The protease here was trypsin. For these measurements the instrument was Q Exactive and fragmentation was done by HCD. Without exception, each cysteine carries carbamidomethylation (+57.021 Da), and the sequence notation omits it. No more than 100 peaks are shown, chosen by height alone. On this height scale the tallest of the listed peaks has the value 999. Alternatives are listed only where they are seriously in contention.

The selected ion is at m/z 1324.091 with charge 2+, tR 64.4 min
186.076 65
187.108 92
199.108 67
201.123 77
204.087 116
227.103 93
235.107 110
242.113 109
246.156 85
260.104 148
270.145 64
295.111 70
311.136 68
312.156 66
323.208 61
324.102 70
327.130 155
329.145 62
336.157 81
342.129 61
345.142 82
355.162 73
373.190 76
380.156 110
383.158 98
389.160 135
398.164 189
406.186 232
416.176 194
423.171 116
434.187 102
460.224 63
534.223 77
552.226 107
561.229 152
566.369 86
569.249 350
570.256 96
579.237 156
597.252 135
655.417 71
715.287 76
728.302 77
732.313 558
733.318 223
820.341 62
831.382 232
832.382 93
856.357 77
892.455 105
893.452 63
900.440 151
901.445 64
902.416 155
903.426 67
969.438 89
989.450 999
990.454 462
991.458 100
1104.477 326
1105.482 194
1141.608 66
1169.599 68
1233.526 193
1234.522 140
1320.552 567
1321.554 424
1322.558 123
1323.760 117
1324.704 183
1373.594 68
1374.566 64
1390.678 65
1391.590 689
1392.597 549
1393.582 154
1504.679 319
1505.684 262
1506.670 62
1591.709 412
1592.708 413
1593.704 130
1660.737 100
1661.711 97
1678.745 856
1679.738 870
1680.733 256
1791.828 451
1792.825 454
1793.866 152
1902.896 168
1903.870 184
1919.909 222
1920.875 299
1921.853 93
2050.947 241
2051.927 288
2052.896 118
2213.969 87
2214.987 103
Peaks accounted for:
y2+ +AR: 246.156
y3+ +C: 406.186
y4+ +Y: 569.249
y5+ +Y: 732.313
y6+ +V: 831.382
y7+ +A: 902.416
y8+ +S: 989.450
y9+ +D: 1104.477
y10+ +E: 1233.526
y11+ +S: 1320.552
y12+ +A: 1391.590
y13+ +L: 1504.679
y14+ +S: 1591.709
y15+ +S: 1678.745
y16+ +L: 1791.828
y17+ +Q: 1919.909
y18+ +M: 2050.947
y19+ +Y: 2213.969
b5+: 434.187
b6+ +Y: 597.252
b7+ +M: 728.302
b8+ +Q: 856.357
b9+ +L: 969.438
y3-NH3+: 389.160
y4-NH3+: 552.226
y5-NH3+: 715.287
y12-H2O+: 1373.594
y12-NH3+: 1374.566
y15-H2O+: 1660.737
y15-NH3+: 1661.711
b4-H2O+: 345.142
b5-H2O+: 416.176
b6-H2O+: 579.237
LS internal: 201.123
AY internal: 235.107
MQ internal: 260.104
YM internal: 295.111
YC internal: 324.102
TAY internal: 336.157
MQL internal: 373.190
YMQ internal: 423.171
MQLS internal: 460.224
y4+ iso1: 570.256
y5+ iso1: 733.318
y6+ iso1: 832.382
y7+ iso1: 903.426
y8+ iso1: 990.454
y8+ iso2: 991.458
y9+ iso1: 1105.482
y10+ iso1: 1234.522
y11+ iso1: 1321.554
y11+ iso2: 1322.558
y12+ iso1: 1392.597
y13+ iso1: 1505.684
y14+ iso1: 1592.708
y14+ iso2: 1593.704
y15+ iso1: 1679.738
y15+ iso2: 1680.733
y16+ iso1: 1792.825
y19+ iso1: 2214.987
Assignment: SSSTAYMQLSSLASEDSAVYYCAR
P(correct): 0.99
Other contenders: nothing close
PTMs: only the fixed ones | Elemental formula: C111H171N29O42S2 | Theoretical neutral mass: 2646.1578 Da | Intensity explained: 76% | Residues whose order the peaks leave open: S1-A5, A23-R24